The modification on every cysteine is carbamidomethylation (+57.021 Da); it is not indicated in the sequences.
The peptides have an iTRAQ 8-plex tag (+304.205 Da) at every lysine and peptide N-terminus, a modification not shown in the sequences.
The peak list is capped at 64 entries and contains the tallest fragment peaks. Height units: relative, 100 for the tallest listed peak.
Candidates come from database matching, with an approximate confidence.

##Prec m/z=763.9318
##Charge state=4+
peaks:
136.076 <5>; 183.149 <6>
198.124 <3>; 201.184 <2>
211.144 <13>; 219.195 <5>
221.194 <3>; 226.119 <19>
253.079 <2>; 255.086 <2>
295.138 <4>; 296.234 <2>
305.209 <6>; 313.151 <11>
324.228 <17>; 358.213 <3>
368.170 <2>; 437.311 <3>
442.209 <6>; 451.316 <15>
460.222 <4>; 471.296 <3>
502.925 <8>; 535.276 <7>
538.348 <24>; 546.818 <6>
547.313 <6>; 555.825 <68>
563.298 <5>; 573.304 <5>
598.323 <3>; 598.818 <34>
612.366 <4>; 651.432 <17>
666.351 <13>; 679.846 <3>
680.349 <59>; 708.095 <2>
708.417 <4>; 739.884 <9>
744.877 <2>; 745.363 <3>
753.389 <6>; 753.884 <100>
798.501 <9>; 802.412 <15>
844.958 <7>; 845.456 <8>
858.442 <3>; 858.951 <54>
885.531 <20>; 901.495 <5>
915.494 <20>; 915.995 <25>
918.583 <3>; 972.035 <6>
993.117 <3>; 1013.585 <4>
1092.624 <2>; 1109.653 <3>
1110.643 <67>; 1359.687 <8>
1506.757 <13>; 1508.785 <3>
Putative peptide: IQAHGAENAYFPLLIPQSFLSK
Confidence in the match: almost certain
Formula: C129[13C]14H222N34[15N]2O37
Calculated mass: 3051.7007 Da
Order not fixed by the main ion series: I1-N8
Ions assigned: 136.08 -> imm(Y) | 183.15 -> int(PL-CO) | 198.12 -> int(PQ-CO) | 211.14 -> int(PL) | 226.12 -> int(PQ) | 295.14 -> int(PQS-H2O) | 305.21 -> cleaved tag | 313.15 -> int(PQS) | 324.23 -> int(PLL) | 358.21 -> int(FPL) | 437.31 -> int(PLLI) | 451.32 -> y1 | 471.30 -> int(FPLL) | 538.35 -> y2 | 546.82 -> y7-H2O²⁺ | 547.31 -> y7-NH3²⁺ | 555.83 -> y7²⁺ | 563.30 -> b8²⁺ | 573.30 -> int(PQSFL) | 598.82 -> b9²⁺ | 612.37 -> y8²⁺ | 651.43 -> y3 | 680.35 -> b10²⁺ | 744.88 -> b11-H2O²⁺ | 745.36 -> b11-NH3²⁺ | 753.88 -> b11²⁺ | 798.50 -> y4 | 802.41 -> b12²⁺ | 858.95 -> b13²⁺ | 885.53 -> y5 | 915.49 -> b14²⁺ | 916.00 -> b14²⁺+i | 972.04 -> b15²⁺ | 1013.59 -> y6 | 1092.62 -> y7-H2O | 1110.64 -> y7 | 1359.69 -> b10 | 1506.76 -> b11

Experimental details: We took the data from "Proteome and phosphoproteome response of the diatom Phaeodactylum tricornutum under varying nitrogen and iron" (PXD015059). Taxon: Phaeodactylum tricornutum. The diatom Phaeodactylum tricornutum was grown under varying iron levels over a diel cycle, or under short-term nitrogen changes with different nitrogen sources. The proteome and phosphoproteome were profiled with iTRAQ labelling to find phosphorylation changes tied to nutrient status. Sample conditions: material: cells. Proteolysis: trypsin. Data acquired on LTQ Orbitrap Velos.